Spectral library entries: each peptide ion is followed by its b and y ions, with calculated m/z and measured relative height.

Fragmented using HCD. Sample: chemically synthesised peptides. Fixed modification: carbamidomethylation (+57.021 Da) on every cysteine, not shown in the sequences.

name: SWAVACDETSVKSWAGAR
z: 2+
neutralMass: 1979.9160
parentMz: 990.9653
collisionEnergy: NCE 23
Mz: [175.119,274.119,303.178,345.156,374.215,444.224,515.261,560.294,647.326,733.838,769.357,775.421,790.319,818.891,854.410,947.449,961.521,1062.569,1191.612,1306.639,1334.604,1421.637,1466.669,1537.706,1636.775]
I: [201,266,115,822,220,302,234,164,549,271,703,389,121,695,999,168,275,259,387,424,145,106,631,803,133]
label: ["y1","b2","y3","b3","y4","b4","b5","y5","y6","y13++","y14++","y7","b7","y15++","y16++","y17++","y9","y10","y11","y12","b12","b13","y13","y14","y15"]

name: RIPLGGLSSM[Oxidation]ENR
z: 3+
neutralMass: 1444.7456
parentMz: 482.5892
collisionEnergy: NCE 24
Mz: [175.119,184.126,240.668,269.179,270.192,283.124,289.162,297.690,326.640,354.232,367.245,370.156,397.748,418.204,426.698,441.264,455.208,480.329,483.719,514.781,537.351,540.261,565.240,579.303,588.788,594.372,636.324,652.272,707.456,739.304,794.488,852.388,881.520,909.409,966.431,1079.515]
I: [21,37,11,76,61,43,57,102,124,58,5,256,140,115,37,5,10,86,11,3,99,2,179,3,18,999,3,340,403,561,71,14,11,11,24,2]
label: ["y1","b3++","b4++","b5++","b2","y4++","y2","b6++","y5++","b7++","b3","y6++","b8++","y3","y7++","b9++","y8++","b4","y9++","b10++","b5","y10++","y4","b11++","y11++","b6","b12++","y5","b7","y6","b8","y7","b9","y8","y9","y10"]

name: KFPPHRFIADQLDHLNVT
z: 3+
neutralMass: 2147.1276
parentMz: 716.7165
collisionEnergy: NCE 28
Mz: [110.071,120.066,219.134,276.171,583.320,605.330,771.407,783.415,839.937,851.944,888.463,936.989,965.508,1010.524]
I: [170,483,89,389,93,173,263,130,130,201,316,999,127,147]
label: ["immonium H","y1","y2","b2","y5","b10++","y13++","b13++","y14++","b14++","y15++","y16++","b16++","y17++"]

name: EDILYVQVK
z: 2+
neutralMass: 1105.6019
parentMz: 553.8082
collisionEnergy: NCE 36
Mz: [147.113,245.077,246.181,358.161,374.240,473.308,636.372,749.456]
I: [238,882,405,192,349,623,999,582]
label: ["y1","b2","y2","b3","y3","y4","y5","y6"]

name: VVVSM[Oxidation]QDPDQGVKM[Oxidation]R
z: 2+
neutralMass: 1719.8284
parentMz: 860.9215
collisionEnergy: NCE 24
Mz: [175.119,199.144,298.213,322.154,385.245,450.249,532.280,549.318,606.339,660.339,668.803,712.319,734.398,761.853,775.365,811.387,946.477,987.445,1061.504,1115.504,1172.525,1189.563,1271.594,1336.598,1423.630,1522.699]
I: [67,147,54,52,32,88,45,36,84,43,89,407,370,472,678,48,999,194,130,21,31,84,35,39,110,29]
label: ["y1","b2","b3","y2","b4","y3","b5","y4","y5","b6","y11++","y12++","y6","y13++","b7","y14++","y8","b9","y9","b10","b11","y10","b12","y11","y12","y13"]

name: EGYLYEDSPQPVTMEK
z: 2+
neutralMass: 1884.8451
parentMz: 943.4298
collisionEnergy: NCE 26
Mz: [147.113,187.071,276.155,350.135,407.196,463.219,508.244,607.312,626.282,630.792,704.365,712.324,755.325,768.866,832.423,850.398,870.352,929.476,957.384,1016.508,1131.535,1182.495,1260.578,1378.616,1423.641,1479.664,1536.725]
I: [83,75,160,999,267,341,567,23,191,10,985,87,138,85,29,33,107,960,147,600,759,120,939,70,697,12,95]
label: ["y1","b2","y2","b3","y3","b4","y4","y5","b5","y11++","y6","y12++","b6","y13++","y7","y14++","b7","y8","b8","y9","y10","b10","y11","b12","y12","b13","y13"]

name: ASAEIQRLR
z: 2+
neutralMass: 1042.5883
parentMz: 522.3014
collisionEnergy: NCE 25
Mz: [159.076,175.119,230.114,288.203,343.227,359.156,378.704,407.748,435.246,443.267,444.304,472.240,486.783,572.363,600.299,685.447,756.400,814.489,869.484,885.526]
I: [254,999,65,207,953,416,48,117,130,345,67,157,276,162,61,99,252,41,807,45]
label: ["b2","y1","b3","y2","y5++","b4","b7++","y6++","b8++","y7++","y3","b5","y8++","y4","b6","y5","b7","y6","b8","y7"]

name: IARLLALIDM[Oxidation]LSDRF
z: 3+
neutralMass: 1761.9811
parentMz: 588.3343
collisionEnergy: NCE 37
Mz: [166.086,185.128,284.202,319.721,322.187,341.230,437.214,454.314,524.246,567.398,637.330,638.435,751.519,784.366,864.603,899.393,979.630,1012.477,1126.665]
I: [185,265,30,35,254,66,104,65,575,145,404,849,999,104,103,202,264,44,24]
label: ["y1","b2","b5++","b6++","y2","b3","y3","b4","y4","b5","y5","b6","b7","y6","b8","y7","b9","y8","b10"]